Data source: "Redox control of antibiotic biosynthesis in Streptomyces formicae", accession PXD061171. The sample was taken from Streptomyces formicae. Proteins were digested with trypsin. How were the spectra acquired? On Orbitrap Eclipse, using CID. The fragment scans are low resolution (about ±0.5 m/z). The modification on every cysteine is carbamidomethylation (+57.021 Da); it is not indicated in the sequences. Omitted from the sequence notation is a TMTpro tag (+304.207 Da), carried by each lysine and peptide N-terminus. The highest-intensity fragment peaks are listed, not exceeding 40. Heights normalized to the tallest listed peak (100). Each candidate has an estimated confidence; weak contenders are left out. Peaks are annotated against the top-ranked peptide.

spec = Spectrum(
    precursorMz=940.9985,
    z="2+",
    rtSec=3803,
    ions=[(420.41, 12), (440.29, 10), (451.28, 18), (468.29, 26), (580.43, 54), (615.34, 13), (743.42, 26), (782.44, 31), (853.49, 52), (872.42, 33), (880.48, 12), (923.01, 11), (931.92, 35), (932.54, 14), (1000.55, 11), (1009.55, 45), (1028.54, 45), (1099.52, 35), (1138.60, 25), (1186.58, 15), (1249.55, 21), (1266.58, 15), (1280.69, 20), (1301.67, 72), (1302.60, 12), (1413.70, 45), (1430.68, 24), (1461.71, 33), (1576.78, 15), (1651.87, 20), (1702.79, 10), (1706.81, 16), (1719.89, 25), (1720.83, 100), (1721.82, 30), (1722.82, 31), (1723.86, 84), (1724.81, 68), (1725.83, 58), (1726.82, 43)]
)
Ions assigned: 451.28 y1 +K; 580.43 y2 +E; 782.44 y4 +SD; 853.49 y5 +A; 1009.55 y7 +GV; 1138.60 y8 +E; 1266.58 y9 +Q; 1413.70 y10 +F; 468.29 b1 +Y; 615.34 b2 +F; 743.42 b3 +Q; 872.42 b4 +E; 1028.54 b6 +GV; 1099.52 b7 +A; 1186.58 b8 +S; 1301.67 b9 +D; 1430.68 b10 +E; 1249.55 y9-NH3; 440.29 a1; 1000.55 a6; 931.92 p-H2O^2; 1302.60 b9 M+1
Best match: YFQEGVASDEK - secure
Elemental formula: C72[13C]14H131N15[15N]4O27 | Monoisotopic mass: 1879.9813 Da | Mass error: +0.6 ppm | Intensity explained: 52% | Bond coverage: 9 of 10 | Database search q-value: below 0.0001 | Protein: Inosine-5'-monophosphate dehydrogenase (guaB, A0A291QED6) | Protein positions: 415-425 | Protein's organism: Streptomyces formicae | Measured neutral mass: 1879.982 Da